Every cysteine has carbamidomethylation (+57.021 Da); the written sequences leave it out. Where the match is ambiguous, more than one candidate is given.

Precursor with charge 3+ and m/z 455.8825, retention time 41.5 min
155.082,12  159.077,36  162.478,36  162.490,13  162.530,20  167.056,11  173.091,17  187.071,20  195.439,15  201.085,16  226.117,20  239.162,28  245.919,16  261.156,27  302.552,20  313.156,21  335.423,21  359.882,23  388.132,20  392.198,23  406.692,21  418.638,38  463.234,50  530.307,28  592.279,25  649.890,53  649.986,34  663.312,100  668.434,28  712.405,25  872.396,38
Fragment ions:
  261.16 y2
  392.20 y3
  463.23 y4
  592.28 y5
  663.31 y6
  187.07 b2
  159.08 a2
Leading candidate: DAVTSSAAAEAMNK
ID confidence: fairly confident
Modified residues: none
Precursor error: +1.1 ppm
Explained intensity: 33%
Cleavages seen: 6 of 13
Neutral mass: 1364.626 Da
Order taken from the database: D1-A2, V3-A8, N13-K14

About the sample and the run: The biological material was derived from Carassius carassius. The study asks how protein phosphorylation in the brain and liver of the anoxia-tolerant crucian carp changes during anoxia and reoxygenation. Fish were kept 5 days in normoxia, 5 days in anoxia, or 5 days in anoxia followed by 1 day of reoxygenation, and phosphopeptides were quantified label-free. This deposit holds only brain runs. Sample conditions: material: brain; extract: phosphopeptides (TiO2 enrichment). Cleaved with trypsin. Spectrometer: Q Exactive.